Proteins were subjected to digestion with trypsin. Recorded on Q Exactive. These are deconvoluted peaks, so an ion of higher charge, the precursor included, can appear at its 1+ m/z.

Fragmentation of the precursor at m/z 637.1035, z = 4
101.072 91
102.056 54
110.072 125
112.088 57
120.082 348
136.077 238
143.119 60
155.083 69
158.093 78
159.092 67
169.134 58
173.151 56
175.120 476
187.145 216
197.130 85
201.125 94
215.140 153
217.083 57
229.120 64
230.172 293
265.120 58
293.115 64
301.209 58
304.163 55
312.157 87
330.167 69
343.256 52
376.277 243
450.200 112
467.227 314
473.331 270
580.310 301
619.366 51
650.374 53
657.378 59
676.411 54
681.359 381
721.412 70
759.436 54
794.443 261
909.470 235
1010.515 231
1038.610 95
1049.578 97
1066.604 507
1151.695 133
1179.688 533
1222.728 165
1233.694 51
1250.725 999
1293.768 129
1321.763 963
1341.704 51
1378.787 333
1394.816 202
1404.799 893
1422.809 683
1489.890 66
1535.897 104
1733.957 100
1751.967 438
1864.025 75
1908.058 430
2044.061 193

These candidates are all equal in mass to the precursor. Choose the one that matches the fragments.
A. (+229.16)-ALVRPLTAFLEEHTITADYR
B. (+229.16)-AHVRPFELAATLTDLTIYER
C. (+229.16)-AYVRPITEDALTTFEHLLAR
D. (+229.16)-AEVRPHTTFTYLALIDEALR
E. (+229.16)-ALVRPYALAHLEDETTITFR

Answer: B
b and y ions with a match: 2 for A, 16 for B, 2 for C, 2 for D and 2 for E.

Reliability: near certain
Fragment ions: 102.056 (imm E), 110.072 (imm H), 112.088 (imm R-NH3), 120.082 (imm F), 136.077 (imm Y), 158.093 (y1-NH3), 175.120 (y1), 187.145 (internal TL-CO), 197.130 (internal TL-H2O), 201.125 (internal DL-CO), 215.140 (internal TL), 217.083 (internal TD), 229.120 (internal DL), 230.172 (intact tag), 265.120 (internal YE-CO), 293.115 (internal YE), 301.209 (b1), 304.163 (y2), 312.157 (internal LTD-H2O), 330.167 (internal LTD), 450.200 (y3-NH3), 467.227 (y3), 580.310 (y4), 676.411 (b4-NH3), 681.359 (y5), 794.443 (y6), 909.470 (y7), 1010.515 (y8), 1038.610 (a7), 1049.578 (b7-NH3), 1066.604 (b7), 1151.695 (a8), 1179.688 (b8), 1222.728 (a9), 1233.694 (b9-NH3), 1250.725 (b9), 1293.768 (a10), 1321.763 (b10), 1394.816 (a11), 1404.799 (b11-H2O), 1422.809 (b11), 1535.897 (b12), 1733.957 (b14-H2O), 1751.967 (b14)